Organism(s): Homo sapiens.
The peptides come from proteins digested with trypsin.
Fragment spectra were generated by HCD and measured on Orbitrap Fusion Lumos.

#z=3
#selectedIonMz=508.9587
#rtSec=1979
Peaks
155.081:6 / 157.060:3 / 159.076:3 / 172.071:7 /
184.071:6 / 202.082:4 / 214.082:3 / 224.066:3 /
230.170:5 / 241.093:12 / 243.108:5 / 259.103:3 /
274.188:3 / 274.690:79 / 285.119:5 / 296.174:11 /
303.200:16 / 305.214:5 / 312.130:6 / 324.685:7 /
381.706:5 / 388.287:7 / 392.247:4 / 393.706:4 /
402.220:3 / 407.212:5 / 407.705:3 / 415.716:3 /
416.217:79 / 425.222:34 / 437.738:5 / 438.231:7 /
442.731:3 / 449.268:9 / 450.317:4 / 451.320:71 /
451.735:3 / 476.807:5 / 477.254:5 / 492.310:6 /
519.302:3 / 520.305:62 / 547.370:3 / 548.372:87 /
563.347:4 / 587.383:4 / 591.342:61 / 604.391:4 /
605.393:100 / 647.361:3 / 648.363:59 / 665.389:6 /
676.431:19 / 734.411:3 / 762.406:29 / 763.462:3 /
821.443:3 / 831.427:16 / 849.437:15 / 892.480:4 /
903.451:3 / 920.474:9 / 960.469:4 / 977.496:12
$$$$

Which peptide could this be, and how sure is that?
[TMTpro]-SGAAGNSAGPK[TMTpro] (prob. 99%)

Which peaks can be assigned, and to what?
451.32: y1, 548.37: y2, 274.69: y2^2+, 605.39: y3, 303.20: y3^2+, 676.43: y4, 763.46: y5, 392.25: b1, 449.27: b2, 520.31: b3, 591.34: b4, 648.36: b5, 762.41: b6, 849.44: b7, 920.47: b8, 977.50: b9, 587.38: y3-H2O, 831.43: b7-H2O, 903.45: b8-NH3, 960.47: b9-NH3, 492.31: a3, 563.35: a4, 734.41: a6, 821.44: a7, 892.48: a8, 155.08: internal-GP, 159.08: internal-SA, 172.07: internal-GN, 184.07: internal-NS-H2O, 202.08: internal-NS, 241.09: internal-GNS-H2O, 243.11: internal-AGN, 259.10: internal-GNS, 305.21: cleaved tag